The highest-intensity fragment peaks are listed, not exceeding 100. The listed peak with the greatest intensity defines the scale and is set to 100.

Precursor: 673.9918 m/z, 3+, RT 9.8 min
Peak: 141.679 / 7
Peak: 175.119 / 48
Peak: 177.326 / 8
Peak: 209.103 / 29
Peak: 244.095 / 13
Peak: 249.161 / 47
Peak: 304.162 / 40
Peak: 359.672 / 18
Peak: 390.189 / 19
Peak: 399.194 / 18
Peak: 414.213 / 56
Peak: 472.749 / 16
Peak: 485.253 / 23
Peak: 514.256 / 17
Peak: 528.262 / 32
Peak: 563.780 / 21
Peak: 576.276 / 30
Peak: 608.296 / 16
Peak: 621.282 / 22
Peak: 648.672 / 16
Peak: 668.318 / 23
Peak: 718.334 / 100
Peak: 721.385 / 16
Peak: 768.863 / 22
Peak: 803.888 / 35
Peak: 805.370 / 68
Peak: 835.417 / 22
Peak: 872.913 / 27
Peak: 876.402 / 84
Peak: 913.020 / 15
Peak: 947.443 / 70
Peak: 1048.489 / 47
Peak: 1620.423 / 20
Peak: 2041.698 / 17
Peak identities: y6 at 718.334; y8 at 876.402; y9 at 947.443; y7 at 805.370; b3 at 414.213; y1 at 175.119; a2 at 249.161; y10 at 1048.489; y2 at 304.162; y15++ at 803.888; b9-H2O++ at 528.262; internal HA at 209.103; p-NH3+++ at 668.318; b4 at 485.253; b7 at 835.417; y5 at 621.282; b10-H2O++ at 563.780; y6++ at 359.672; b6 at 721.385; b11++ at 608.296
Ranked matches:
1. IYHAHVNHTAASPSTEER, 99%
Theoretical neutral mass: 2018.9559 Da; Matched intensity: 77%; Bonds covered: 12 of 17; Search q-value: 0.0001; Precursor neutral mass: 2018.954 Da; Stretches of unproven order: I1-H3, H5-V6, S14-E16

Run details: The proteins underwent trypsin digestion. Frag. method: HCD.